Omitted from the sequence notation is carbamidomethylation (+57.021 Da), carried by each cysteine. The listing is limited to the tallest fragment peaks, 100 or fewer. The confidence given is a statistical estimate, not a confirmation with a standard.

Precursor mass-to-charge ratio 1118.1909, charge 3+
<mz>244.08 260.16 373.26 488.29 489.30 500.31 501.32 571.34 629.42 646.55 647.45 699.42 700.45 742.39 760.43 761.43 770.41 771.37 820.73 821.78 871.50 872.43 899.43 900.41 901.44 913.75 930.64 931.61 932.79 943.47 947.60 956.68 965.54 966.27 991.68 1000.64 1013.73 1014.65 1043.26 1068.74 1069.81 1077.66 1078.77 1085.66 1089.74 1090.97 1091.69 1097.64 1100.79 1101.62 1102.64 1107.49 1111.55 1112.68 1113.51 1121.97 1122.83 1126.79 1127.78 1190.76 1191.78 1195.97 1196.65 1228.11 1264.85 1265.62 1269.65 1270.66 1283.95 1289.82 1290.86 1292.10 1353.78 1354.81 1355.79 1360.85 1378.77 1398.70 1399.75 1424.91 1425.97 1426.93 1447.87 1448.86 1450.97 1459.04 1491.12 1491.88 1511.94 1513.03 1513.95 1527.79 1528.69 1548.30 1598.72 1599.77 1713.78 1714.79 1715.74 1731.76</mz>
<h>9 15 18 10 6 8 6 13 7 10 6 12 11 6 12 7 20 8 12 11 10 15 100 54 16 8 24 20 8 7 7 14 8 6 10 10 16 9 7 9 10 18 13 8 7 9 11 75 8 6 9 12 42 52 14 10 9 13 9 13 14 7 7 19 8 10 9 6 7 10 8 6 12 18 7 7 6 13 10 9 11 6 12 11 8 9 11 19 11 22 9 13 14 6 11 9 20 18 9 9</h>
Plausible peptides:
- (fo)-QREEQAEPDGTEEADKSAYLM(ox)GLNSADLLK 85%
- none of these 15%
Mods: formylation on the N-terminus and oxidation on M21 | Molecular formula: C139H222N38O56S | Mass error: +2.9 ppm | Matched intensity: 45% | Backbone bonds with an ion: 21 of 29 | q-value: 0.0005 | Protein's organism: Homo sapiens | Precursor neutral mass: 3351.551 Da | Stretches of unproven order: Q1-E4, P8-D9, G10-T11, G22-L23, S25-A26, L29-K30
Explained peaks: 260.16 (y2) | 373.26 (y3) | 488.29 (y4) | 646.55 (y6) | 760.43 (y7) | 930.64 (y9) | 1077.66 (y10) | 1190.76 (y11) | 1353.78 (y12) | 1424.91 (y13) | 1511.94 (y14) | 820.73 (y15^2+) | 913.75 (y17^2+) | 1121.97 (y21^2+) | 571.34 (b4) | 699.42 (b5) | 770.41 (b6) | 899.43 (b7) | 1111.55 (b9) | 1269.65 (b11) | 1398.70 (b12) | 1527.79 (b13) | 1598.72 (b14) | 1713.78 (b15) | 1000.64 (b18^2+) | 629.42 (y6-17) | 991.68 (b18-18^2+) | 871.50 (a7) | 761.43 (y7 iso1) | 771.37 (b6 iso1) | 900.41 (b7 iso1) | 1078.77 (y10 iso1) | 1270.66 (b11 iso1) | 1399.75 (b12 iso1) | 1528.69 (b13 iso1) | 1599.77 (b14 iso1) | 1714.79 (b15 iso1)

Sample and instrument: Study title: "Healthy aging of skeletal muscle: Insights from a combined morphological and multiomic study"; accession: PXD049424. Species sampled: Homo sapiens. Enzyme: trypsin. Instrument: Orbitrap Fusion Lumos (fragmentation by HCD). Fragment masses are of low resolution, good to about 0.5 m/z.